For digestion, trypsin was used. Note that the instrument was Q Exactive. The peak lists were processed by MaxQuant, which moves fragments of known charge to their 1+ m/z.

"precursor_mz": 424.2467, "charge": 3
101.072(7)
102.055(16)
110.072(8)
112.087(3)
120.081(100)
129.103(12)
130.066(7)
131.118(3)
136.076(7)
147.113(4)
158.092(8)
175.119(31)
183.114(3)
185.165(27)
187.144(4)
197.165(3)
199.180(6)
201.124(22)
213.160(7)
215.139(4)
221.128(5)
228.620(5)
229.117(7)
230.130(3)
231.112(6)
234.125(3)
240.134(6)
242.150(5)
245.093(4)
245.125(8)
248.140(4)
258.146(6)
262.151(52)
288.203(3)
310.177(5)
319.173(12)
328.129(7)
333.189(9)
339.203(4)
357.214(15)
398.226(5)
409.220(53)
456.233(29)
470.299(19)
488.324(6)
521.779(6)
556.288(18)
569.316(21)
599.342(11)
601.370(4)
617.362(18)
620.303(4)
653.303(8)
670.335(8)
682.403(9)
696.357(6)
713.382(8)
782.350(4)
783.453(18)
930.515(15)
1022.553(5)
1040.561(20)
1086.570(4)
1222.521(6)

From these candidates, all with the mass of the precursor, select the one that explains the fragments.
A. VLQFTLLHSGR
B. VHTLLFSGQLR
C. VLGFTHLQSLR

It is A, VLQFTLLHSGR. Looking at matched b and y ions, we get 9 for A, 2 for B and 3 for C.

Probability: 99%
Peak annotations: imm. Q 101.072, imm. H 110.072, imm. R-NH3 112.087, imm. F 120.081, y1-NH3 158.092, y1 175.119, a2 185.165, internal TL-CO 187.144, b2 213.160, internal TL 215.139, y4^2 228.620, internal LQ 242.150, y3 319.173, y6-NH3^2 333.189, y4 456.233, y5 569.316, y6 682.403, y7 783.453, y8 930.515, y9-H2O 1040.561